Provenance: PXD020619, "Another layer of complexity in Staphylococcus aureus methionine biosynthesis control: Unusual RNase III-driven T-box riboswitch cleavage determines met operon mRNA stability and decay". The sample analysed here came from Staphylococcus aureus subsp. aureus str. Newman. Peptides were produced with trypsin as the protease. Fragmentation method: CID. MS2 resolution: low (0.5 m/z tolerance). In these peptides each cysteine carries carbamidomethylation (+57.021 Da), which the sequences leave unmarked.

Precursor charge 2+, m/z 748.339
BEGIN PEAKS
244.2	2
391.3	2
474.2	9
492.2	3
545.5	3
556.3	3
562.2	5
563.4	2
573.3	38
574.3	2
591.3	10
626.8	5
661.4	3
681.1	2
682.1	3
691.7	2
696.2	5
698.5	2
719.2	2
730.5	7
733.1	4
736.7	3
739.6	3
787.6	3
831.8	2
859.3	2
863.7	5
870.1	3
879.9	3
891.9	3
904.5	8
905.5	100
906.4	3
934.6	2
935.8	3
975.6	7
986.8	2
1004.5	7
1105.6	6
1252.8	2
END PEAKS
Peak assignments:
- b2, 244.2
- b3, 391.3
- b4-H2O, 474.2
- b4, 492.2
- y4, 562.2
- b5-H2O, 573.3
- b5, 591.3
- y10++, 626.8
- y5, 661.4
- p-H2O++, 739.6
- y7, 905.5
- y7 13C, 906.4
- b8, 934.6
- y8, 1004.5
- y9, 1105.6
First choice: DQFTVPFVCGCR(+10.01)
Posterior probability: 99%
Alternative assignments: none in contention
Calculated mass: 1494.6623 Da | Bond coverage: 6 of 11 | Source protein: Pyridoxal 5'-phosphate synthase subunit PdxS (pdxS, A6QEH1) | Species: Staphylococcus aureus | Precursor neutral mass: 1494.663 Da | Stretches of unproven order: D1-Q2, P6-F7, C9-R12